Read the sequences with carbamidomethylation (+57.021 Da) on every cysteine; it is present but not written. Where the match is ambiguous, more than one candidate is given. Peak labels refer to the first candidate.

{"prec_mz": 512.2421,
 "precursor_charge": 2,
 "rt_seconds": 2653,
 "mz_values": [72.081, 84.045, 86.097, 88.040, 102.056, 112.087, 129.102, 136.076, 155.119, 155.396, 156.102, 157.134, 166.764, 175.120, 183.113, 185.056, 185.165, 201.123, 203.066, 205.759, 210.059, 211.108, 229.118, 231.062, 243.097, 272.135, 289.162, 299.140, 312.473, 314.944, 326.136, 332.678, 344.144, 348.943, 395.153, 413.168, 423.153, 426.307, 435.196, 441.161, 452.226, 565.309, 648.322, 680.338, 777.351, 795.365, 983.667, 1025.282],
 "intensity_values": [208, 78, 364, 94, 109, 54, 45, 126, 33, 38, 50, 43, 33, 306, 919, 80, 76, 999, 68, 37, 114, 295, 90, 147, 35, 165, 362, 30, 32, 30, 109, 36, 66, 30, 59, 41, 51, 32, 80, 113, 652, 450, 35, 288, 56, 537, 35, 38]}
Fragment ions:
175.120 y1
289.162 y2
452.226 y3
565.309 y4
680.338 y5
795.365 y6
229.118 b2
344.144 b3
272.135 y2-NH3
435.196 y3-NH3
777.351 y6-H2O
211.108 b2-H2O
326.136 b3-H2O
441.161 b4-H2O
102.056 a1
201.123 a2
203.066 int(DD-CO)
231.062 int(DD)
72.081 immonium V
84.045 immonium E-H2O
86.097 immonium L/I
88.040 immonium D
112.087 immonium R-NH3
136.076 immonium Y
Best match: EVDDLYNR - confident
PTMs: none
Monoisotopic mass: 1022.4669 Da
Precursor error: +2.7 ppm
Backbone bonds with an ion: 6 of 7
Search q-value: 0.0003
Source protein: Signal peptidase complex subunit 2 (spcs-2, Q9XWW1)
Position in protein: 167-174
Order not shown by the fragments: E1-V2

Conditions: Organisms in this study: Caenorhabditis elegans and Homo sapiens. The digesting enzyme was trypsin. Fragment spectra were generated by HCD and measured on Q Exactive HF.